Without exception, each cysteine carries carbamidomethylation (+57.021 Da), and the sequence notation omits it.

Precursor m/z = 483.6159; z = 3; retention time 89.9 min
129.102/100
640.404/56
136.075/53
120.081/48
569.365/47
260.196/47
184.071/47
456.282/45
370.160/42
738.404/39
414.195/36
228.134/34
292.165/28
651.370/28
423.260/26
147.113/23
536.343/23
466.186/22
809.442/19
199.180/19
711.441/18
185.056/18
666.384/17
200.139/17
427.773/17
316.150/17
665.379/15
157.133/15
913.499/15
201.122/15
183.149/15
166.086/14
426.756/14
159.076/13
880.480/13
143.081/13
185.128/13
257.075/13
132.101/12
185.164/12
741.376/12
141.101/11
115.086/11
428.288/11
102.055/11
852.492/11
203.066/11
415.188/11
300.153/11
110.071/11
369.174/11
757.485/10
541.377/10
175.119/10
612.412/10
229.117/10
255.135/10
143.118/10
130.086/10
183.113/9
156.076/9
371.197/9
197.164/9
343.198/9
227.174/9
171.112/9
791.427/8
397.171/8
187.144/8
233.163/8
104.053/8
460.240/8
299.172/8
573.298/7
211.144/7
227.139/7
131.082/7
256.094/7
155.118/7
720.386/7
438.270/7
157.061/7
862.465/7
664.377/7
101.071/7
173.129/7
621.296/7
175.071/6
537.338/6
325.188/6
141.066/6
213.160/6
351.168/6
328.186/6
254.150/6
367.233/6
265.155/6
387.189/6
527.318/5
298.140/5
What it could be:
- KVDLLAASDLYKL (confidence 0.99)
Mods: none
Theoretical neutral mass: 1447.8286 Da
Precursor mass error: -1.9 ppm
Backbone bonds with an ion: 10 of 12
Precursor neutral mass: 1447.826 Da
Order not shown by the fragments: K1-D3
Annotated peaks: 132.101 (y1+); 136.075 (Y immonium); 211.144 (b2-NH3+); 260.196 (y2+); 298.140 (internal SDL-H2O); 316.150 (internal SDL); 325.188 (b3-H2O+); 328.186 (internal VDL); 343.198 (b3+); 387.189 (internal ASDL); 423.260 (y3+); 428.288 (a4+); 438.270 (b4-H2O+); 456.282 (b4+); 536.343 (y4+); 569.365 (b5+); 612.412 (a6+); 640.404 (b6+); 651.370 (y5+); 711.441 (b7+); 720.386 (y6-H2O+); 738.404 (y6+); 791.427 (y7-H2O+); 809.442 (y7+); 862.465 (y8-H2O+); 880.480 (y8+); 913.499 (b9+)

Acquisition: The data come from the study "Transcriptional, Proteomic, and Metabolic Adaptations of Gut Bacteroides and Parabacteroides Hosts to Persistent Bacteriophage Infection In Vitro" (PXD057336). Cleavage enzyme: trypsin. The instrument was Orbitrap Exploris 480, and the fragmentation method was HCD.